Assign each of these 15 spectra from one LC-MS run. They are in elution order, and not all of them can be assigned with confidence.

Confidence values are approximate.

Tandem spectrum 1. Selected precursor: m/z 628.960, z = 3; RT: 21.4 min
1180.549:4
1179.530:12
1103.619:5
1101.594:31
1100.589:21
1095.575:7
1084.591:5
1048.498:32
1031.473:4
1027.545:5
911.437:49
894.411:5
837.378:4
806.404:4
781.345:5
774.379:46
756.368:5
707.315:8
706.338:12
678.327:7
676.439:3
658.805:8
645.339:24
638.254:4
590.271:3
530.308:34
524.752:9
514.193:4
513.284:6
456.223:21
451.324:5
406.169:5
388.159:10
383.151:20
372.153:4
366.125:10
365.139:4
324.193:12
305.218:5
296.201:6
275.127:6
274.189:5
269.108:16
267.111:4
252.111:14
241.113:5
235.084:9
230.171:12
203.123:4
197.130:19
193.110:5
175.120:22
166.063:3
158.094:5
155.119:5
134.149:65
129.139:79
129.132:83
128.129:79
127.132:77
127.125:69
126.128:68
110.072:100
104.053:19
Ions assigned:
y(1) 175.120
y(2) 274.189
y(4) 530.308
y(5) 645.339
y(6) 774.379
y(7) 911.437
y(7)(2+) 456.223
y(8) 1048.498
y(8)(2+) 524.752
y(9) 1179.530
y(9)(2+) 590.271
y(10)(2+) 658.805
y(12)(2+) 781.345
b(3) 324.193
b(6) 706.338
b(7) 837.378
y(1)-17 158.094
y(4)-17 513.284
y(6)-18 756.368
y(7)-17 894.411
y(8)-17 1031.473
y(11)-17(2+) 707.315
a(2) 197.130
a(3) 296.201
internal DQQ 372.153
internal MNH 383.151
internal HMH 406.169
internal MNHM 514.193
immonium M 104.053
immonium H 110.072
Best candidate: Q(-nh3)LVMNHMHHEDQQVR, 0.65; else QLVMN(-nh3)HMHHEDQQVR, 0.05
The fragments leave the site open.

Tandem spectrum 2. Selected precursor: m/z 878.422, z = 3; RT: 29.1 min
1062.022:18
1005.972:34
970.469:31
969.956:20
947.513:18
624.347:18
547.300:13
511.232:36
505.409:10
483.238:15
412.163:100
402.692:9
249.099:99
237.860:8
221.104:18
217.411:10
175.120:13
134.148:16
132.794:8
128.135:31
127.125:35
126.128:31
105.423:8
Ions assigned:
y(1) 175.120
y(6) 624.347
y(19)(2+) 969.956
y(21)(2+) 1062.022
b(2) 249.099
b(3) 412.163
b(4) 511.232
y(9)-17 947.513
a(2) 221.104
a(4) 483.238
Best candidate: Q(-nh3)HYVLAGGMGTPSEEEPSRPSPAPR, 0.40

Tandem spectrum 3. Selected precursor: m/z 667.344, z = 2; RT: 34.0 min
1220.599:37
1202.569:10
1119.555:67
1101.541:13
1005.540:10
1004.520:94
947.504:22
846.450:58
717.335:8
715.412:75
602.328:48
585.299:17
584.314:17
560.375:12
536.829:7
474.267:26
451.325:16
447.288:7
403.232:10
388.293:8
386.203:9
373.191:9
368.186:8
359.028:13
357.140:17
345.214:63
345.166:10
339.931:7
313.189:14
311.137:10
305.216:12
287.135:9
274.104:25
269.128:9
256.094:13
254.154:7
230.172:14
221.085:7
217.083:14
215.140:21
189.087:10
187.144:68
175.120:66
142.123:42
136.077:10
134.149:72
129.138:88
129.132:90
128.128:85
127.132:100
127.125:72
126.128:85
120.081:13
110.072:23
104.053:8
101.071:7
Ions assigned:
y(1) 175.120
y(3) 403.232
y(4) 474.267
y(5) 602.328
y(6) 715.412
y(7) 846.450
y(8) 947.504
y(9) 1004.520
y(10) 1119.555
y(11) 1220.599
b(2) 215.140
y(2)-17 287.135
y(3)-17 386.203
y(5)-18 584.314
y(5)-17 585.299
y(10)-18 1101.541
a(2) 187.144
internal TDG-18 256.094
internal TDG 274.104
internal LQA 313.189
internal MLQ 373.191
immonium Q 101.071
immonium M 104.053
Best candidate: ITDGTMLQAVER, 0.99

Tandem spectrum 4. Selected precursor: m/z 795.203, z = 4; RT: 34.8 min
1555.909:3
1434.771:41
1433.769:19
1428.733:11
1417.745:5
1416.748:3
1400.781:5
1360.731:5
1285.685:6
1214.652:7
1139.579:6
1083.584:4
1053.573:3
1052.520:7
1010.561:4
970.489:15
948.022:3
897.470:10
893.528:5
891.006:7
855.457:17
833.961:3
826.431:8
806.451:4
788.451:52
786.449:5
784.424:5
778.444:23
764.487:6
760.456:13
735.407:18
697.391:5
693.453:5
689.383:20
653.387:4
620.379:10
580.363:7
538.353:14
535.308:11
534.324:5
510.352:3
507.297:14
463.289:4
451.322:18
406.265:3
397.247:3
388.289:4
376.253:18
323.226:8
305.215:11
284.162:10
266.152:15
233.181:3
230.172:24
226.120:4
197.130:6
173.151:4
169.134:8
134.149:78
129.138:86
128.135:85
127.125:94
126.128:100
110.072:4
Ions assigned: -
Best candidate: no reliable match

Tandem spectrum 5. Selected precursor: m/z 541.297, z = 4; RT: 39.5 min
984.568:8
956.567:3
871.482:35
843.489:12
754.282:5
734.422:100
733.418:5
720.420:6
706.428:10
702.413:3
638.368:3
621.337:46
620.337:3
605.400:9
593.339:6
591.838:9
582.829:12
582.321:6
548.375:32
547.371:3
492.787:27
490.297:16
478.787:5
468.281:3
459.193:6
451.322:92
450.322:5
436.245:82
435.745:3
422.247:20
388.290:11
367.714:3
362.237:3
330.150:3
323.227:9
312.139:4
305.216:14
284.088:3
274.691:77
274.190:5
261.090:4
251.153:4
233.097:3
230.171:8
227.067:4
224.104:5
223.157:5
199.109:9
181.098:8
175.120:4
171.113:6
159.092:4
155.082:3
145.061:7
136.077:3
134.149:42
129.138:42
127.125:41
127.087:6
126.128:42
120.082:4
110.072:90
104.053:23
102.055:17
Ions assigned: -
Best candidate: none found

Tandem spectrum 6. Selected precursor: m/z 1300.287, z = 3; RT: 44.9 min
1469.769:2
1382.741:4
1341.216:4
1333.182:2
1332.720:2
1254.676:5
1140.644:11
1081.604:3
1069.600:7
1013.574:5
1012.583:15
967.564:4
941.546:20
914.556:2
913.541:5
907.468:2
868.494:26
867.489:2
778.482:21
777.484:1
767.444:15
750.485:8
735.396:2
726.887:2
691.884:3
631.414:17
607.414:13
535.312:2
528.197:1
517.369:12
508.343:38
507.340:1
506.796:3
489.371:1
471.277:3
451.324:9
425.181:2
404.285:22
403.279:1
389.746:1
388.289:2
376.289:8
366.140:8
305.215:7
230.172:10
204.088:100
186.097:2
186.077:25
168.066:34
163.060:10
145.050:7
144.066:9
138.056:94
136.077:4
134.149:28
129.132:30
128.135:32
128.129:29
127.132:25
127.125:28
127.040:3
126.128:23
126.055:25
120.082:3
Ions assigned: -
Best candidate: none found

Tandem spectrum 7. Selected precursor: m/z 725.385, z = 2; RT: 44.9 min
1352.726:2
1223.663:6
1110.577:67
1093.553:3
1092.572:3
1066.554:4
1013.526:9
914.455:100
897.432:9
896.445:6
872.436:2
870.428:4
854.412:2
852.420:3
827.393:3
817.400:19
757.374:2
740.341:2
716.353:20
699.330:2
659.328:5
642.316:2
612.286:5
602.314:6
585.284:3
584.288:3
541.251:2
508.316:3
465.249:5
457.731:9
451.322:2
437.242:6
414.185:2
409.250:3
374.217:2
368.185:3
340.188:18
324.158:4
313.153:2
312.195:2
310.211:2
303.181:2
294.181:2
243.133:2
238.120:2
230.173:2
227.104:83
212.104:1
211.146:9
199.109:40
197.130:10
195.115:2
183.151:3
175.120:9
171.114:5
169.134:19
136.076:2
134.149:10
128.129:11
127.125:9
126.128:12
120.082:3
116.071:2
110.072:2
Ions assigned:
y(1) 175.120
y(3) 303.181
y(4) 374.217
y(6) 602.314
y(7) 659.328
y(8) 716.353
y(9) 817.400
y(10) 914.455
y(10)(2+) 457.731
y(11) 1013.526
y(12) 1110.577
y(13) 1223.663
b(2) 227.104
b(3) 340.188
b(4) 437.242
y(6)-17 585.284
y(8)-17 699.330
y(10)-18 896.445
y(10)-17 897.432
y(12)-18 1092.572
y(12)-17 1093.553
a(2) 199.109
a(3) 312.195
a(4) 409.250
internal PV-28 169.134
internal LP-28 183.151
internal PV 197.130
internal LP 211.146
internal GGP 212.104
internal EL 243.133
internal PVP 294.181
internal LPV 310.211
internal PTGG 313.153
Best candidate: PELPVPTGGPMAGAR, 0.99

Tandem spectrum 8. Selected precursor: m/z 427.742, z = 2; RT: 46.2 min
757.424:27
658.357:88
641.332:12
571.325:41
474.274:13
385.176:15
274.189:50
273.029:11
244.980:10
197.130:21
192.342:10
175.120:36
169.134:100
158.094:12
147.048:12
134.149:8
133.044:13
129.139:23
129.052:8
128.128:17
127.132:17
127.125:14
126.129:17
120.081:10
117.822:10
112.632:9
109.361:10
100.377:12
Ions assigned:
y(1) 175.120
y(2) 274.189
y(4) 474.274
y(5) 571.325
y(6) 658.357
y(7) 757.424
b(2) 197.130
y(1)-17 158.094
y(6)-17 641.332
a(2) 169.134
internal SPAE 385.176
Best candidate: PVSPAEVR, 0.99

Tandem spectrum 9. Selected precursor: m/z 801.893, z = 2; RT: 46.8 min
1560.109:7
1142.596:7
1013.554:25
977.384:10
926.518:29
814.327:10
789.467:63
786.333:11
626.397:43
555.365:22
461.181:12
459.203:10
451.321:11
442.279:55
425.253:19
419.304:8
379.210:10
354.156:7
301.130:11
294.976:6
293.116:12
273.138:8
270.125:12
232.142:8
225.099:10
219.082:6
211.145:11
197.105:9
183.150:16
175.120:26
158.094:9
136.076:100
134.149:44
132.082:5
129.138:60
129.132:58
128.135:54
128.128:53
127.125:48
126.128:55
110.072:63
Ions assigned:
y(1) 175.120
y(2) 232.142
y(4) 442.279
y(5) 555.365
y(6) 626.397
y(7) 789.467
y(8) 926.518
y(9) 1013.554
y(10) 1142.596
b(3) 461.181
b(6) 814.327
b(7) 977.384
y(1)-17 158.094
y(4)-17 425.253
a(2) 270.125
internal LP-28 183.150
internal SH-28 197.105
internal LP 211.145
internal SH 225.099
internal HY-28 273.138
internal YE 293.116
internal HY 301.130
internal SHYA 459.203
immonium H 110.072
immonium Y 136.076
Best candidate: Q(-nh3)WYESHYALPLGR, 0.70

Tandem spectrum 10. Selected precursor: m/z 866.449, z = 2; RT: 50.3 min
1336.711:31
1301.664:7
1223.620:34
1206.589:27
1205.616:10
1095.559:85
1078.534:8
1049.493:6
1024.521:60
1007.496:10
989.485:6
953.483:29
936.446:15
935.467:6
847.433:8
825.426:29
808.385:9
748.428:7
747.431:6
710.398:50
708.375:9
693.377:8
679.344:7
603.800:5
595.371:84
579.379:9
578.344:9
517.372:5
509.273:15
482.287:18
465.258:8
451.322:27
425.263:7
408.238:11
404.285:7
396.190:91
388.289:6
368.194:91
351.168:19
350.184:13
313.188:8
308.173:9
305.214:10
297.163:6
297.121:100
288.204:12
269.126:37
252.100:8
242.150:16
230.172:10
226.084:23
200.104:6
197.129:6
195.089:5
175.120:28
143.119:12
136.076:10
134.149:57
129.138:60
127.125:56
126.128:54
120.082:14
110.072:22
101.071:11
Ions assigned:
y(1) 175.120
y(2) 288.204
y(3) 425.263
y(4) 482.287
y(5) 595.371
y(6) 710.398
y(7) 825.426
y(8) 953.483
y(9) 1024.521
y(10) 1095.559
y(11) 1223.620
y(12) 1336.711
b(2) 226.084
b(3) 297.121
b(4) 396.190
b(5) 509.273
b(7) 708.375
y(3)-17 408.238
y(4)-17 465.258
y(5)-17 578.344
y(6)-17 693.377
y(8)-18 935.467
y(9)-17 1007.496
y(10)-17 1078.534
y(11)-18 1205.616
y(11)-17 1206.589
y(11)-17(2+) 603.800
a(3) 269.126
a(4) 368.194
internal GH 195.089
internal QA 200.104
internal LQ 242.150
internal LGH 308.173
internal LQA 313.188
immonium Q 101.071
immonium H 110.072
Best candidate: Q(-nh3)NAVLQAAQDDLGHLR, 0.60; else QN(-nh3)AVLQAAQDDLGHLR, 0.15
The fragments leave the site open.

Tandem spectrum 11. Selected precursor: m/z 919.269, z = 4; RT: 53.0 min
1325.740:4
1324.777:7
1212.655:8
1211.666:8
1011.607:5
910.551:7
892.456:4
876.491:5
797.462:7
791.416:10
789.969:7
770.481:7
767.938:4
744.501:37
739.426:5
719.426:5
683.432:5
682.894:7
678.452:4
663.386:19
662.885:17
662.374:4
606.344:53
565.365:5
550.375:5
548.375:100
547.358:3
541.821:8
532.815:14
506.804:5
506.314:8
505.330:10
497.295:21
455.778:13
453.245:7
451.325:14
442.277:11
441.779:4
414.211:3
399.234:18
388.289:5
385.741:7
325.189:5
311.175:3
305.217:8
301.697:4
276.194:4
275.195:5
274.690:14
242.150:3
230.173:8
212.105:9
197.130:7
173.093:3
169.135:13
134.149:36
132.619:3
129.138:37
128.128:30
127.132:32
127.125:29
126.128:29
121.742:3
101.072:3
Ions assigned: -
Best candidate: no reliable match

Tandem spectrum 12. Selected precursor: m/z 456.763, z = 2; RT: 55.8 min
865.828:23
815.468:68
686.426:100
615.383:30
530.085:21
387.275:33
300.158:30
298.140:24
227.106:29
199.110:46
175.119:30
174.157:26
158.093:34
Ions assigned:
y(1) 175.119
y(3) 387.275
y(5) 615.383
y(6) 686.426
y(7) 815.468
b(2) 227.106
b(3) 298.140
y(1)-17 158.093
a(2) 199.110
internal EAV 300.158
Best candidate: PEAVEVIR, 0.99

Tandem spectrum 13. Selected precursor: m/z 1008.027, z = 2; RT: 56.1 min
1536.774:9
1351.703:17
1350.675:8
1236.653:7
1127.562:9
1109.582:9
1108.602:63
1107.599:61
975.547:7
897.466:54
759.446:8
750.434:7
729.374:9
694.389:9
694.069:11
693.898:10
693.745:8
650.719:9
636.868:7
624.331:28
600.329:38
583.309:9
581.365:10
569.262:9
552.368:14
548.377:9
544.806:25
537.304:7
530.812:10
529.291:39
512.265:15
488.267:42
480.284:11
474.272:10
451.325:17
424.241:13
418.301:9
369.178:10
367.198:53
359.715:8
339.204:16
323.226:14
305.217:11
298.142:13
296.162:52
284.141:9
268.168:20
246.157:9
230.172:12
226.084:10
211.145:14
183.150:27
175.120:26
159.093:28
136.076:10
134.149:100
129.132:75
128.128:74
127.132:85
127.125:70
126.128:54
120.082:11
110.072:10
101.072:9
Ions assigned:
y(1) 175.120
y(2) 246.157
y(4) 529.291
y(5) 600.329
y(6) 729.374
y(8) 897.466
y(10) 1107.599
y(11) 1236.653
y(12) 1350.675
b(3) 296.162
b(4) 367.198
b(5) 480.284
b(6) 537.304
y(4)-17 512.265
y(5)-17 583.309
a(3) 268.168
a(4) 339.204
internal PAE 298.142
internal PAEA 369.178
immonium Q 101.072
immonium W 159.093
y(10) isotope 1108.602
Best candidate: Q(-nh3)LAALGQNEPLPAEAPWAR, 0.60; else QLAALGQ(-nh3)NEPLPAEAPWAR, 0.10
The fragments leave the site open.

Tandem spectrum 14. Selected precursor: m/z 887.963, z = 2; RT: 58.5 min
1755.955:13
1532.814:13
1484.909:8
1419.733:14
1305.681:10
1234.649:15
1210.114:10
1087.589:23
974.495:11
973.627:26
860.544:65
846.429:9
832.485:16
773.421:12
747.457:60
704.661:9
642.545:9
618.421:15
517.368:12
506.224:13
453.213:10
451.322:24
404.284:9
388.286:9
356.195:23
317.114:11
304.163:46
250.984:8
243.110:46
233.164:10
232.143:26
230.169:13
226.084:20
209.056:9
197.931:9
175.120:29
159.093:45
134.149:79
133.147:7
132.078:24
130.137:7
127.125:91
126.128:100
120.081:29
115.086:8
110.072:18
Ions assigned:
y(1) 175.120
y(2) 304.163
y(4) 506.224
y(7) 846.429
y(8) 974.495
y(9) 1087.589
y(10) 1234.649
y(11) 1305.681
y(12) 1419.733
y(13) 1532.814
b(2) 243.110
b(3) 356.195
b(2)-17 226.084
b(4)-17 453.213
immonium F 120.081
Best candidate: NQLNAFLQNLLSDER, 0.99

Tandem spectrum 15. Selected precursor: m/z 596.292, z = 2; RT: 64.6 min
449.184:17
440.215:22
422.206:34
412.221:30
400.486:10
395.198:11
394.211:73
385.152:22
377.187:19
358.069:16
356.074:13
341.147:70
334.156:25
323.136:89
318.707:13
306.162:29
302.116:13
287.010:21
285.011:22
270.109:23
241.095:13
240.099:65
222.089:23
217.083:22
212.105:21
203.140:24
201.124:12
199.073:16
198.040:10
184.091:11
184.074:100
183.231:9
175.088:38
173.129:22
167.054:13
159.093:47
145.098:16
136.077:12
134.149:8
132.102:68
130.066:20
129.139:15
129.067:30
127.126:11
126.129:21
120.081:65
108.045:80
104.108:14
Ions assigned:
y(1) 132.102
y(2) 203.140
b(2) 240.099
b(3) 341.147
b(4) 440.215
b(2)-18 222.089
b(3)-18 323.136
b(4)-18 422.206
a(2) 212.105
a(4) 412.221
internal FWD 449.184
immonium F 120.081
immonium W 159.093
Best candidate: QQ(-nh3)TVFWDTAI, 0.40; else Q(-nh3)QTVFWDTAI, 0.20
The fragments leave the site open.

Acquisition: Derived from Mus musculus. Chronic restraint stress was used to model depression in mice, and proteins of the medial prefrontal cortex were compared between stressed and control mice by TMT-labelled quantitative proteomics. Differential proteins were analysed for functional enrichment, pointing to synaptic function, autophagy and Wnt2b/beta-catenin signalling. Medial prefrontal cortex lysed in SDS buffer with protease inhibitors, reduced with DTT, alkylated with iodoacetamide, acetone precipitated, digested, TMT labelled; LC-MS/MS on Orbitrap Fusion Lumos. Sample details: material: medial prefrontal cortex. Proteolytic enzyme: trypsin. Data acquired on Orbitrap Fusion Lumos.